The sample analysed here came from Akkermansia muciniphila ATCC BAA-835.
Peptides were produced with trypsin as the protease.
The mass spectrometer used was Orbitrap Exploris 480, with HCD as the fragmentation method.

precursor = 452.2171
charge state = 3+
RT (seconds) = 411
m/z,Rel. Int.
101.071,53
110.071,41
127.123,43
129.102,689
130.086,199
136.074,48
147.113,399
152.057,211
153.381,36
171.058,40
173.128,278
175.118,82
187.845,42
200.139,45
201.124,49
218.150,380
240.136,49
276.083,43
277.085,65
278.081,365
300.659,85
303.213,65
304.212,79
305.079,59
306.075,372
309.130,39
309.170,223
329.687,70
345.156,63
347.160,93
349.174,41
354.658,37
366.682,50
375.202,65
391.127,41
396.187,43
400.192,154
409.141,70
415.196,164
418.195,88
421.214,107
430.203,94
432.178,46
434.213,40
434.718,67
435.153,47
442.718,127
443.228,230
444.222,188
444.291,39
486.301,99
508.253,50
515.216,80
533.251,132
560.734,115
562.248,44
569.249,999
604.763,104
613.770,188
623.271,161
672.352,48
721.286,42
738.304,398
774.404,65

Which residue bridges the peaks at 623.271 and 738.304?
They sit 115.033 apart, and that matches aspartate (D) (residue mass 115.027).

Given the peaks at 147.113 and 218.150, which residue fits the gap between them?
Delta = 71.037; match: alanine (A) (residue mass 71.037).

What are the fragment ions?
569.249 [b9(2+)], 129.102 [y1-H2O], 147.113 [y1], 738.304 [b6], 218.150 [y2], 309.170 [y5(2+)], 130.086 [y1-NH3], 415.196 [y7-H2O(2+)], 623.271 [b5], 400.192 [int(DQR)], 560.734 [b9-NH3(2+)], 421.214 [b3], 604.763 [b10(2+)], 300.659 [y5-NH3(2+)], 515.216 [int(DDQR)], 101.071 [Imm-Q], 366.682 [y6(2+)], 508.253 [b4], 201.124 [y2-NH3], 136.074 [Imm-Y], 200.139 [y2-H2O], 721.286 [b6-NH3]

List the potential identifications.
RTYSDDQRDAK 99%

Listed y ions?
y1, y2, y5 and y6.

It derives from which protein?
AsmA-like C-terminal domain-containing protein (Amuc_1639, B2UM15), residues 35 to 45.

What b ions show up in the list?
b3, b4, b5, b6, b9 and b10.

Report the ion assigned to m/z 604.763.
m/z 604.763 is assigned as b10(2+), that is, the first 10 residues (RTYSDDQRDA), charge 2+.